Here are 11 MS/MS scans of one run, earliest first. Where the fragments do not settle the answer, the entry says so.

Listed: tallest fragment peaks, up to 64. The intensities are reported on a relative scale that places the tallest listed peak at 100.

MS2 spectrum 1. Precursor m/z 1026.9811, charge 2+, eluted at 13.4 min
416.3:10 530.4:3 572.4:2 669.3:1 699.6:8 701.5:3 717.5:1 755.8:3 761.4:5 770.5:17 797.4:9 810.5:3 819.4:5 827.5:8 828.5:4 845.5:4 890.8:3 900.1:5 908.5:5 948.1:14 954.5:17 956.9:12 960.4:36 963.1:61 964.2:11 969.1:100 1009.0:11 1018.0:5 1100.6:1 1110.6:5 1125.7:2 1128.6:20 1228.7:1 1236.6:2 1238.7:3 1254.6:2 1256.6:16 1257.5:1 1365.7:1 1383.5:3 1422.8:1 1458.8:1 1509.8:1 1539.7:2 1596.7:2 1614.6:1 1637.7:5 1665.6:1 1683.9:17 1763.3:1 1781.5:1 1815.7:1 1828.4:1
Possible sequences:
  (tmt)-ADREVQAEQPSSSS(ph)PR (0.45)
  (tmt)-ADREVQAEQPS(ph)SSSPR (0.30)
  (tmt)-ADREVQAEQPSS(ph)SSPR (0.20)
  (tmt)-ADREVQAEQPSSS(ph)SPR (0.05)
Localization is not certain.
Peak assignments (best match): {"416.3": "b(2)", "572.4": "b(3)", "699.6": "y(7)-H3PO4", "701.5": "b(4)", "770.5": "y(14)-H3PO4++", "797.4": "y(7)", "810.5": "y(14)-H2O++", "819.4": "y(14)++", "827.5": "y(8)-H3PO4", "828.5": "y(8)-H3PO4 isotope", "908.5": "y(8)-NH3", "1018.0": "precursor-H2O++", "1110.6": "b(8)-H2O", "1125.7": "y(10)", "1128.6": "b(8)", "1238.7": "b(9)-H2O", "1254.6": "y(12)-H3PO4", "1256.6": "b(9)", "1257.5": "b(9) isotope", "1383.5": "y(13)-H3PO4", "1422.8": "b(11)-H2O", "1509.8": "b(12)-H2O", "1539.7": "y(14)-H3PO4", "1637.7": "y(14)", "1683.9": "b(14)-H3PO4"}

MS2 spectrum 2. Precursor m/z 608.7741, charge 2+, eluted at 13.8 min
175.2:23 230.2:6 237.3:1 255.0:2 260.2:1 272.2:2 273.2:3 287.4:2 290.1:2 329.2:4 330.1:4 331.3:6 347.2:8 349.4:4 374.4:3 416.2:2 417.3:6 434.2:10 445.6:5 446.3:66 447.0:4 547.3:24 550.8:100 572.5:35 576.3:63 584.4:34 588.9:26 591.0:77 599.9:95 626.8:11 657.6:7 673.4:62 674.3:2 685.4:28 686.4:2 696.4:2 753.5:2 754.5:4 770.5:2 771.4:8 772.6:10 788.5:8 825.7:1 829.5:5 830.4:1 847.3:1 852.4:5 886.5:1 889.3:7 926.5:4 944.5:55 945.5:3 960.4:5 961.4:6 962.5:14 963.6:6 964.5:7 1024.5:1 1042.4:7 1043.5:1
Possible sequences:
  (tmt)-TDGS(ph)ISGDR (0.99)
Mass error: +0.1 ppm; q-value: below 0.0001
Peak assignments: {"175.2": "y(1)", "272.2": "y(2)-H2O", "273.2": "y(2)-NH3", "290.1": "y(2)", "329.2": "y(3)-H2O", "331.3": "b(1)", "347.2": "y(3)", "416.2": "y(4)-H2O", "417.3": "y(4)-NH3", "434.2": "y(4)", "446.3": "b(2)", "547.3": "y(5)", "599.9": "precursor-H2O++", "673.4": "y(7)-H3PO4", "674.3": "y(7)-H3PO4 isotope", "685.4": "b(5)-H3PO4", "686.4": "b(5)-H3PO4 isotope", "696.4": "y(6)-H2O", "771.4": "y(7)", "772.6": "b(6)-H3PO4", "788.5": "y(8)-H3PO4", "829.5": "b(7)-H3PO4", "830.4": "b(7)-H3PO4 isotope", "852.4": "b(6)-H2O", "944.5": "b(8)-H3PO4", "945.5": "b(8)-H3PO4 isotope", "1042.4": "b(8)", "1043.5": "b(8) isotope"}

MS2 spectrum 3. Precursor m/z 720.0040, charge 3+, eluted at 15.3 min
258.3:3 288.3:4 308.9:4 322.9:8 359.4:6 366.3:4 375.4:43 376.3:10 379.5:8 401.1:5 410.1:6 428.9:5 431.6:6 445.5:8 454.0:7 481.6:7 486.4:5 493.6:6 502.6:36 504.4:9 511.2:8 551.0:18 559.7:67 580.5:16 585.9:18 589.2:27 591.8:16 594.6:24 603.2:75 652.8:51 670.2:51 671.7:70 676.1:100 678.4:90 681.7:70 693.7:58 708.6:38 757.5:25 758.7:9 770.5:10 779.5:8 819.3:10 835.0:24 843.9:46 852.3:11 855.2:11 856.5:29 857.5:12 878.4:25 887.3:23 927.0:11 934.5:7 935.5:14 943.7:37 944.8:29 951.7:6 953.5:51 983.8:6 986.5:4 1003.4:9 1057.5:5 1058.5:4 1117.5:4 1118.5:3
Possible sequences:
  (tmt)-ERESSANNSVS(ph)PSESLR (0.40)
  (tmt)-ERESSANNSVSPS(ph)ESLR (0.40)
  (tmt)-ERESSANNSVSPSES(ph)LR (0.20)
Localization is not certain.
Peak assignments (best match): {"258.3": "b(2)++", "288.3": "y(2)", "322.9": "b(3)++", "359.4": "b(1)", "366.3": "b(4)++", "375.4": "y(3)", "376.3": "y(3) isotope", "379.5": "y(7)-H3PO4++", "445.5": "b(6)++", "486.4": "y(4)-H2O", "502.6": "b(7)++", "504.4": "y(4)", "559.7": "b(8)++", "603.2": "b(9)++", "652.8": "b(10)++", "843.9": "b(14)-H3PO4++", "855.2": "y(7)", "856.5": "y(8)-H3PO4", "857.5": "y(8)-H3PO4 isotope", "887.3": "b(15)-H3PO4++", "927.0": "b(15)-H2O++", "943.7": "b(16)-H3PO4++", "986.5": "b(7)-NH3", "1003.4": "b(7)", "1057.5": "y(10)-H3PO4", "1058.5": "y(10)-H3PO4 isotope", "1117.5": "b(8)", "1118.5": "b(8) isotope"}

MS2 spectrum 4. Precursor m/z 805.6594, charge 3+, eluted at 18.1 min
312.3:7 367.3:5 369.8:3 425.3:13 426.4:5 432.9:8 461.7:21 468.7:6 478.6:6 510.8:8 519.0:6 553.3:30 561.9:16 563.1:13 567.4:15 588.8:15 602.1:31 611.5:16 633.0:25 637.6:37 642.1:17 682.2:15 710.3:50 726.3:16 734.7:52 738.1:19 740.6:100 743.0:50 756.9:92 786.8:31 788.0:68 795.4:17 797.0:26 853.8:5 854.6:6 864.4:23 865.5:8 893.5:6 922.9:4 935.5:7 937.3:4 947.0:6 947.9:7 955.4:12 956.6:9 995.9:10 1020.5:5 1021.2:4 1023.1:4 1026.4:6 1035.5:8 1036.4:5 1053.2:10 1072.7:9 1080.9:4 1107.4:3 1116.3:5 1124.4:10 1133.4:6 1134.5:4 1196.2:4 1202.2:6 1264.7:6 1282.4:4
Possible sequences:
  (tmt)-HQQDS(ph)DLSAAC(cam)S(ph)DADLHR (0.99)
Mass error: +0.1 ppm; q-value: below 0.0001
Peak assignments: {"367.3": "b(1)", "425.3": "y(3)", "426.4": "y(3) isotope", "461.7": "b(6)-H3PO4++", "510.8": "b(6)++", "561.9": "b(8)-H3PO4++", "567.4": "b(7)++", "611.5": "y(5)", "633.0": "b(10)-H3PO4++ or y(11)-H2O++", "642.1": "y(11)++", "682.2": "b(10)++", "726.3": "y(6)", "795.4": "y(7)-H3PO4", "853.8": "b(13)-H3PO4++", "893.5": "y(7)", "947.0": "b(15)-H3PO4++", "955.4": "y(8)-H3PO4", "956.6": "y(8)-H3PO4 isotope", "995.9": "b(15)++", "1020.5": "b(6)", "1026.4": "y(9)-H3PO4", "1035.5": "b(7)-H3PO4", "1053.2": "y(8)", "1107.4": "y(9)-NH3", "1124.4": "y(9)", "1133.4": "b(7)", "1134.5": "b(7) isotope", "1264.7": "b(10)-H3PO4", "1282.4": "y(11)"}

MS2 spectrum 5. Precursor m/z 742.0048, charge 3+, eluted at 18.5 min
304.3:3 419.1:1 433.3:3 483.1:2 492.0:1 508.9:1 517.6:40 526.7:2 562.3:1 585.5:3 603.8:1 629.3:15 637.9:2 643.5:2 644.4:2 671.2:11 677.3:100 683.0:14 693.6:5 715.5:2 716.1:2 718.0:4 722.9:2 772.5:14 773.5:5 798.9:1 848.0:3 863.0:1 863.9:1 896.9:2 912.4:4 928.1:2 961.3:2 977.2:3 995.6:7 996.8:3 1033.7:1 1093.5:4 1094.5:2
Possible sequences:
  (tmt)-QARPGPQS(ph)PGS(ph)PLEEER (0.99)
Mass error: +0.0 ppm; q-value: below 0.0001
Peak assignments: {"304.3": "y(2)", "433.3": "y(3)", "483.1": "b(7)++", "517.6": "b(8)-H3PO4++", "585.5": "b(3)", "643.5": "b(10)++", "718.0": "b(11)-H2O++", "722.9": "y(13)-H3PO4++", "772.5": "y(6)", "773.5": "y(6) isotope", "912.4": "b(15)-H3PO4++", "995.6": "y(9)-H3PO4", "996.8": "y(9)-H3PO4 isotope", "1033.7": "b(8)-H3PO4", "1093.5": "y(9)", "1094.5": "y(9) isotope"}

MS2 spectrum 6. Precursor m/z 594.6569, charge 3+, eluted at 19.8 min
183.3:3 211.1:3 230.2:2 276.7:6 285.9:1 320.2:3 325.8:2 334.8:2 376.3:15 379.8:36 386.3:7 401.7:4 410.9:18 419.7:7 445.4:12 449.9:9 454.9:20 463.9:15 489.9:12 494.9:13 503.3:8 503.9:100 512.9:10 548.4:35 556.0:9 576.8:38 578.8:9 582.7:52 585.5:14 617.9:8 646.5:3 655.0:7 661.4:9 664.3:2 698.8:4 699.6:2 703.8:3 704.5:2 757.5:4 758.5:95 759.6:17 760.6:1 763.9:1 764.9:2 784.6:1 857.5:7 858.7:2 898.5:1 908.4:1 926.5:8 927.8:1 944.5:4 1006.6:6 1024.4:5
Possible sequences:
  (tmt)-RPS(ph)STSVPLGDK(tmt) (0.90)
  (tmt)-RPSS(ph)TSVPLGDK(tmt) (0.10)
Localization is not certain.
Mass error: -0.1 ppm
Peak assignments (best match): {"276.7": "b(3)-H3PO4++", "320.2": "b(4)-H3PO4++", "376.3": "y(1)", "379.8": "y(5)++", "386.3": "b(1)", "419.7": "b(5)++", "503.9": "b(7)-H2O++", "512.9": "b(7)++", "548.4": "y(3)", "617.9": "b(9)++", "646.5": "b(10)++", "655.0": "b(11)-H3PO4++", "661.4": "y(4)", "698.8": "y(11)++", "703.8": "b(11)++", "758.5": "y(5)", "759.6": "y(5) isotope", "857.5": "y(6)", "858.7": "y(6) isotope", "926.5": "b(7)-H3PO4 or y(7)-H2O", "944.5": "y(7)", "1006.6": "b(7)-H2O", "1024.4": "b(7)"}

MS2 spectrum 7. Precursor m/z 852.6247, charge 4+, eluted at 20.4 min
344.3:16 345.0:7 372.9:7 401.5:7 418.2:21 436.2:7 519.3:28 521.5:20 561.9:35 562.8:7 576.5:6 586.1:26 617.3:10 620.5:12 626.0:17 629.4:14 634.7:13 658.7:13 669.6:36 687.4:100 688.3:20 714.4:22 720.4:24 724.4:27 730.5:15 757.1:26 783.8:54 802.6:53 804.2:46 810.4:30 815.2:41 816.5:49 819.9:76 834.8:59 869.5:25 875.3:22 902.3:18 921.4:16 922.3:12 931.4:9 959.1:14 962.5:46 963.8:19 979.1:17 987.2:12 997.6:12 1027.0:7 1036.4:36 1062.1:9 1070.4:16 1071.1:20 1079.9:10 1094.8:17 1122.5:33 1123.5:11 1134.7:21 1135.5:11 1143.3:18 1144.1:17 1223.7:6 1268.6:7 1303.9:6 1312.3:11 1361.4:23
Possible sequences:
  (tmt)-VLTEGS(ph)DQESEK(tmt)DNSQC(cam)C(cam)DPATNER (0.60)
  (tmt)-VLT(ph)EGSDQESEK(tmt)DNSQC(cam)C(cam)DPATNER (0.35)
Localization is not certain.
Peak assignments (best match): {"344.3": "y(6)++", "418.2": "y(3)", "519.3": "y(4)", "561.9": "y(9)++", "626.0": "y(10)++", "687.4": "y(6)", "688.3": "y(6) isotope", "757.1": "y(17)+++", "783.8": "y(13)++", "802.6": "y(7)", "921.4": "b(12)++", "962.5": "y(8)", "979.1": "b(13)++", "987.2": "b(14)-H3PO4++", "1036.4": "b(14)++", "1070.4": "y(16)++ or b(15)-H2O++", "1079.9": "b(15)++", "1094.8": "b(16)-H3PO4++", "1122.5": "y(9)", "1123.5": "y(9) isotope", "1134.7": "b(16)-H2O++", "1223.7": "b(17)++", "1268.6": "b(9)", "1303.9": "b(18)++", "1312.3": "b(19)-H3PO4++", "1361.4": "b(19)++"}

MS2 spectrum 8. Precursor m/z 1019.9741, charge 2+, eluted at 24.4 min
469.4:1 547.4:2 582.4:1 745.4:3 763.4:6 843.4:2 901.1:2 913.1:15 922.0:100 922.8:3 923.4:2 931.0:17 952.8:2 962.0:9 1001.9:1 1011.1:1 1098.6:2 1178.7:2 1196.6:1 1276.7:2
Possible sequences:
  (tmt)-LGS(ph)LSARSDS(ph)EATISR (0.30)
  (tmt)-LGS(ph)LS(ph)ARSDSEATISR (0.20)
  (tmt)-LGS(ph)LSARSDSEATIS(ph)R (0.10)
  (tmt)-LGS(ph)LSARS(ph)DSEATISR (0.10)
  something unlisted (0.30)
Localization is not certain.
Peak assignments (best match): {"469.4": "b(3)-H3PO4", "547.4": "y(5)", "582.4": "b(4)-H3PO4", "745.4": "y(7)-H3PO4", "843.4": "y(7)", "1098.6": "b(9)-H3PO4", "1178.7": "b(9)-H2O", "1196.6": "b(9)"}

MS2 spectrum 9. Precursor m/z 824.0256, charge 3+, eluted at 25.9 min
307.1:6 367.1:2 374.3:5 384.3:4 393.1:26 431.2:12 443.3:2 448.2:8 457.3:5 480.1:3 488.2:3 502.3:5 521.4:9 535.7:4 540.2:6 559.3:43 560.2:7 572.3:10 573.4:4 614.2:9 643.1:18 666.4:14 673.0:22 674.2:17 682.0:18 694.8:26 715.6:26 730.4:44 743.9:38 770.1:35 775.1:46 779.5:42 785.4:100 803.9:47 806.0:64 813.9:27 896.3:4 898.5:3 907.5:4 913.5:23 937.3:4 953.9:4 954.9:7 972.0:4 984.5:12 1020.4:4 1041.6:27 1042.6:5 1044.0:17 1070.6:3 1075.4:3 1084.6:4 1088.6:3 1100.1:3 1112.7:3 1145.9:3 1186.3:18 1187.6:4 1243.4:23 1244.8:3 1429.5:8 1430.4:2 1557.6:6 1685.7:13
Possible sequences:
  (tmt)-SGNWES(ph)SEGWGAQPEGAGAQR (0.80)
  (tmt)-SGNWESS(ph)EGWGAQPEGAGAQR (0.15)
Localization is not certain.
Peak assignments (best match): {"393.1": "y(8)++", "431.2": "y(4)", "457.3": "y(9)++", "488.2": "b(3)", "502.3": "y(5)", "521.4": "y(11)++", "559.3": "y(6)", "560.2": "y(6) isotope", "614.2": "y(12)++", "643.1": "y(13)++", "666.4": "b(10)-H3PO4++", "694.8": "b(11)-H3PO4++", "715.6": "b(10)++", "730.4": "b(12)-H3PO4++", "743.9": "b(11)++", "779.5": "b(12)++", "785.4": "y(8)", "907.5": "b(15)-H3PO4++", "913.5": "y(9)", "984.5": "y(10)", "1020.4": "b(17)++", "1041.6": "y(11)", "1042.6": "y(11) isotope", "1075.4": "b(19)-H2O++", "1084.6": "b(19)++", "1088.6": "b(8)-H3PO4", "1186.3": "b(8)", "1243.4": "b(9)", "1429.5": "b(10)", "1430.4": "b(10) isotope", "1557.6": "b(12)", "1685.7": "b(13)"}

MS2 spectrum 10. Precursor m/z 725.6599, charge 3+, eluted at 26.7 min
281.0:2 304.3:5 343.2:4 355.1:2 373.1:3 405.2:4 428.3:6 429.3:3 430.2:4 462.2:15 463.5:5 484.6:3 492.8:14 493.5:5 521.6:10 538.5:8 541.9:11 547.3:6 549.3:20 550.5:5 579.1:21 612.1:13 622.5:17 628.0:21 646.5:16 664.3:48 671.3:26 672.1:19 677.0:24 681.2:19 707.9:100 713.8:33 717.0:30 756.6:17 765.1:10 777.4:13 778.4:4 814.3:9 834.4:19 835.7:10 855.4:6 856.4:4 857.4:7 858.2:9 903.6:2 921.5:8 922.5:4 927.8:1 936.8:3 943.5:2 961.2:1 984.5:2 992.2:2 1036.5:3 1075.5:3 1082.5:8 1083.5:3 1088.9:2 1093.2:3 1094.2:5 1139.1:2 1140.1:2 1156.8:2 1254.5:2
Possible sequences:
  (tmt)-LSLDS(ph)QEGDSGLDSGTER (0.90)
  (tmt)-LS(ph)LDSQEGDSGLDSGTER (0.10)
Localization is not certain.
Mass error: -0.0 ppm; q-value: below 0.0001
Peak assignments (best match): {"343.2": "b(1)", "405.2": "y(3)", "430.2": "b(2)", "462.2": "y(4)", "492.8": "b(7)-H3PO4++", "538.5": "y(11)-H2O++", "541.9": "b(7)++", "547.3": "y(11)++", "549.3": "y(5)", "550.5": "y(5) isotope", "579.1": "b(9)-H3PO4++", "612.1": "y(12)++", "622.5": "b(10)-H3PO4++", "628.0": "b(9)++", "664.3": "y(6)", "671.3": "b(10)++", "756.6": "b(12)++", "765.1": "b(13)-H3PO4++", "777.4": "y(7)", "778.4": "y(7) isotope", "814.3": "b(13)++", "834.4": "y(8)", "857.4": "b(14)++", "921.5": "y(9)", "922.5": "y(9) isotope", "984.5": "b(7)-H3PO4", "1036.5": "y(10)", "1075.5": "y(11)-H2O", "1082.5": "b(7)", "1083.5": "b(7) isotope", "1254.5": "b(9)"}

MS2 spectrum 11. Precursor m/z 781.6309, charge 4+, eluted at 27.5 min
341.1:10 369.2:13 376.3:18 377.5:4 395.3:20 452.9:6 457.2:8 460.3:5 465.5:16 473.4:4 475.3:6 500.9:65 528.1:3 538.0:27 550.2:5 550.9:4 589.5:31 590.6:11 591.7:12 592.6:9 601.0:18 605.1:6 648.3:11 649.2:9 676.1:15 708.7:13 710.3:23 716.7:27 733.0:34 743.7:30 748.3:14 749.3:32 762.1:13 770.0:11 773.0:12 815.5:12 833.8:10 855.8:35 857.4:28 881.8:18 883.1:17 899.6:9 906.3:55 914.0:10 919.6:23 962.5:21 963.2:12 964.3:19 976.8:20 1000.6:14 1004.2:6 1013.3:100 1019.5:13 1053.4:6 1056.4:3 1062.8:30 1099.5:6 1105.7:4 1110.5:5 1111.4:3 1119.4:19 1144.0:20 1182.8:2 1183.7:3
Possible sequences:
  (tmt)-MVEPENAVTITPLRPEDDYS(ph)PRER (0.75)
  (tmt)-MVEPENAVTITPLRPEDDY(ph)SPRER (0.20)
Localization is not certain.
Peak assignments (best match): {"395.3": "y(6)-H3PO4++", "452.9": "y(7)-H3PO4++", "500.9": "b(7)++", "589.5": "b(3)", "590.6": "b(3) isotope", "815.5": "b(5)", "855.8": "y(13)++", "906.3": "y(14)++", "962.5": "y(15)++", "1000.6": "b(7)", "1013.3": "y(16)++", "1019.5": "y(8)-H3PO4", "1062.8": "y(17)++", "1119.4": "b(18)++", "1183.7": "b(9)-NH3"}

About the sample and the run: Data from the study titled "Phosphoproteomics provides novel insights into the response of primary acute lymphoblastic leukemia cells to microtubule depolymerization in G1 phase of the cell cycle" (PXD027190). This one is from Homo sapiens. The study asks which protein expression and phosphorylation changes follow microtubule depolymerization by vincristine in G1-phase primary acute lymphoblastic leukemia cells. Elutriated G1 cells were treated with vehicle or vincristine for 12 h, with or without palbociclib pretreatment to block death induction, in biological triplicate and measured by TMT-multiplexed phosphoproteomics and total proteomics. Sample conditions: strain: ALL-5 primary acute lymphoblastic leukemia cells; material: cells (G1 phase, elutriated); health: acute lymphoblastic leukemia; medium: Iscove's Modified Dulbecco's Medium with supplements; extract: phosphopeptide enriched (TiO2 and Fe-NTA). Enzymatic digestion was performed using trypsin. Which instrument? Orbitrap Fusion Lumos. Low-resolution MS/MS; allow 0.5 m/z on fragment masses.